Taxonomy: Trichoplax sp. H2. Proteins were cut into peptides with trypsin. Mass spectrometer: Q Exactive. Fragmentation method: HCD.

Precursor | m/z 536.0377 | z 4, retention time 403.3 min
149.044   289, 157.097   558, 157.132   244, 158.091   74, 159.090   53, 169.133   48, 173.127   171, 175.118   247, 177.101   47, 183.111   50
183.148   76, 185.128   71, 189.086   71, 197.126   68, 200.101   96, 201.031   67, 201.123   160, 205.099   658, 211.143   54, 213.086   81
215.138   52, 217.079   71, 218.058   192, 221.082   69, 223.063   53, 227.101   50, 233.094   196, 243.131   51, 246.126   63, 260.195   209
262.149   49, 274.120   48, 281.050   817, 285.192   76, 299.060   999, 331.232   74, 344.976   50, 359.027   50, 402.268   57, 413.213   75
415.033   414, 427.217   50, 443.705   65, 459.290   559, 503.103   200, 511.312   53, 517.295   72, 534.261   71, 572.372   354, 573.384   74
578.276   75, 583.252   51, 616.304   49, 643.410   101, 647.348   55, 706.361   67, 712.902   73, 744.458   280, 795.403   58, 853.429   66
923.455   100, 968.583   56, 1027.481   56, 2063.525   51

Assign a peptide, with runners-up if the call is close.
TMDTTGAHVIQLETAIGAAIK
Conf.: near certain
Next best: none

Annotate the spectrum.
200.101 -> internal GAA, 205.099 -> a2, 233.094 -> b2, 260.195 -> y2, 331.232 -> y3, 402.268 -> y4, 459.290 -> y5, 572.372 -> y6, 578.276 -> b11++, 643.410 -> y7, 744.458 -> y8, 1027.481 -> b10